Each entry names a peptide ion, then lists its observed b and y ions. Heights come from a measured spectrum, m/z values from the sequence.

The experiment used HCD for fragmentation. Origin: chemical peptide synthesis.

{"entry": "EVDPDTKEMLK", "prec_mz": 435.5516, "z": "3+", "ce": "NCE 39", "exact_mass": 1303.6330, "mz": [147.1128, 229.1183, 260.1969, 391.2374, 481.2548, 520.2800, 648.3749, 749.4226, 864.4495, 961.5023], "rel_int": [100, 12, 24, 15, 12, 19, 9, 13, 20, 33], "ion": ["y(1)", "b(2)", "y(2)", "y(3)", "y(8)(2+)", "y(4)", "y(5)", "y(6)", "y(7)", "y(8)"]}

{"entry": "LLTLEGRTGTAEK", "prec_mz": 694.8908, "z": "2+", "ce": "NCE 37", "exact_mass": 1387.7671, "mz": [147.1128, 227.1754, 328.2231, 410.2196, 581.8068, 638.3488, 819.4319, 948.4745, 1061.5586, 1162.6062], "rel_int": [60, 55, 25, 14, 40, 18, 54, 54, 41, 100], "ion": ["y(1)", "b(2)", "b(3)", "y(8)(2+)", "y(11)(2+)", "y(12)(2+)", "y(8)", "y(9)", "y(10)", "y(11)"]}

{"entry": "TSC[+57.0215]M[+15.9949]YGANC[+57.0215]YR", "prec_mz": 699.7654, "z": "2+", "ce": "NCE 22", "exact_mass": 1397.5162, "mz": [189.0870, 338.1823, 349.1176, 496.1530, 498.2129, 525.7102, 605.7255, 612.2559, 649.2416, 659.2164, 683.2930, 716.2379, 740.3145, 787.2750, 901.3179, 903.3777, 1050.4132, 1061.3485, 1210.4438, 1224.4119, 1297.4758], "rel_int": [4, 7, 6, 13, 10, 3, 100, 20, 15, 13, 11, 2, 53, 5, 3, 32, 16, 2, 5, 1, 1], "ion": ["b(2)", "y(2)", "b(3)", "b(4)", "y(3)", "y(8)(2+)", "y(9)(2+)", "y(4)", "y(10)(2+)", "b(5)", "y(5)", "b(6)", "y(6)", "b(7)", "b(8)", "y(7)", "y(8)", "b(9)", "y(9)", "b(10)", "y(10)"]}

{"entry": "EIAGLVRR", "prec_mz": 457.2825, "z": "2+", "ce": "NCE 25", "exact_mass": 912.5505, "mz": [175.1190, 243.1339, 300.7007, 331.2201, 336.2192, 371.1925, 392.7612, 430.2885, 484.2766, 543.3726, 600.3940, 671.4311, 739.4461], "rel_int": [48, 22, 8, 6, 37, 5, 100, 8, 2, 4, 17, 44, 38], "ion": ["y(1)", "b(2)", "y(5)(2+)", "y(2)", "y(6)(2+)", "b(4)", "y(7)(2+)", "y(3)", "b(5)", "y(4)", "y(5)", "y(6)", "b(7)"]}

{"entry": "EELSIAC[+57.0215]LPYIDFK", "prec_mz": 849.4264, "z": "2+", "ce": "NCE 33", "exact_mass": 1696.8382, "mz": [147.1128, 259.0925, 294.1812, 372.1765, 409.2082, 522.2922, 782.4083, 895.4924, 1055.5231, 1126.5602, 1239.6442, 1326.6763], "rel_int": [23, 56, 26, 19, 20, 17, 100, 18, 33, 68, 18, 24], "ion": ["y(1)", "b(2)", "y(2)", "b(3)", "y(3)", "y(4)", "y(6)", "y(7)", "y(8)", "y(9)", "y(10)", "y(11)"]}

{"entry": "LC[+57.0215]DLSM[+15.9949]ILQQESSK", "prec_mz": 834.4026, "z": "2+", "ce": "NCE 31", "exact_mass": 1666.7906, "mz": [147.1128, 234.1448, 274.1220, 321.1768, 389.1489, 450.2195, 502.2330, 578.2780, 589.2650, 640.3317, 697.8452, 706.3366, 736.3004, 777.8605, 819.4207, 849.3845, 932.5048, 962.4686, 1079.5402, 1166.5721, 1279.6562, 1394.6832], "rel_int": [8, 12, 38, 23, 100, 20, 9, 29, 4, 1, 1, 42, 11, 2, 59, 10, 31, 3, 16, 43, 11, 18], "ion": ["y(1)", "y(2)", "b(2)", "y(3)", "b(3)", "y(4)", "b(4)", "y(5)", "b(5)", "y(11)(2+)", "y(12)(2+)", "y(6)", "b(6)", "y(13)(2+)", "y(7)", "b(7)", "y(8)", "b(8)", "y(9)", "y(10)", "y(11)", "y(12)"]}

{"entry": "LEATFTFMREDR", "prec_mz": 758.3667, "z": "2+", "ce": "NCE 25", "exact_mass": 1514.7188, "mz": [175.1190, 243.1339, 290.1459, 314.1711, 415.2187, 419.1885, 601.7848, 637.3033, 701.8246, 1226.5874, 1341.6144], "rel_int": [67, 14, 59, 4, 4, 4, 4, 100, 5, 45, 61], "ion": ["y(1)", "b(2)", "y(2)", "b(3)", "b(4)", "y(3)", "y(9)(2+)", "y(10)(2+)", "y(11)(2+)", "b(10)", "b(11)"]}

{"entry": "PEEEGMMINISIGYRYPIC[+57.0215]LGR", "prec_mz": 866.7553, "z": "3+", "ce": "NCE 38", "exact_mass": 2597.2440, "mz": [175.1190, 227.1026, 356.1452, 542.2093, 715.3920, 727.8823, 784.4243, 841.4458, 878.4553, 897.9878, 963.5081, 1029.0283, 1057.5391, 1122.0603, 1186.5817, 1251.1029], "rel_int": [57, 100, 64, 11, 24, 16, 15, 51, 25, 41, 62, 18, 94, 57, 71, 28], "ion": ["y(1)", "b(2)", "b(3)", "b(5)", "y(6)", "y(12)(2+)", "y(13)(2+)", "y(14)(2+)", "y(7)", "y(15)(2+)", "y(16)(2+)", "y(17)(2+)", "y(18)(2+)", "y(19)(2+)", "y(20)(2+)", "y(21)(2+)"]}

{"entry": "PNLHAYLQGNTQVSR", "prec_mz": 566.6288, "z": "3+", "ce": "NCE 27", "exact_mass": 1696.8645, "mz": [175.1190, 212.1030, 262.1510, 267.1452, 295.6665, 348.6768, 361.2194, 405.2189, 462.2459, 469.2481, 489.2780, 497.7589, 501.7700, 533.2831, 554.7803, 590.3256, 605.3042, 669.3335, 687.3497, 696.3464, 704.3686, 718.8677, 761.3900, 762.3837, 809.4304, 889.4486, 937.4890], "rel_int": [11, 13, 17, 5, 6, 27, 30, 22, 15, 49, 29, 9, 5, 32, 7, 41, 14, 8, 13, 44, 28, 7, 100, 30, 42, 25, 11], "ion": ["y(1)", "b(2)", "y(2)", "b(5)(2+)", "y(5)(2+)", "b(6)(2+)", "y(3)", "b(7)(2+)", "b(4)", "b(8)(2+)", "y(4)", "b(9)(2+)", "y(9)(2+)", "b(5)", "b(10)(2+)", "y(5)", "b(11)(2+)", "b(12)(2+)", "y(12)(2+)", "b(6)", "y(6)", "b(13)(2+)", "y(7)", "b(14)(2+)", "b(7)", "y(8)", "b(8)"]}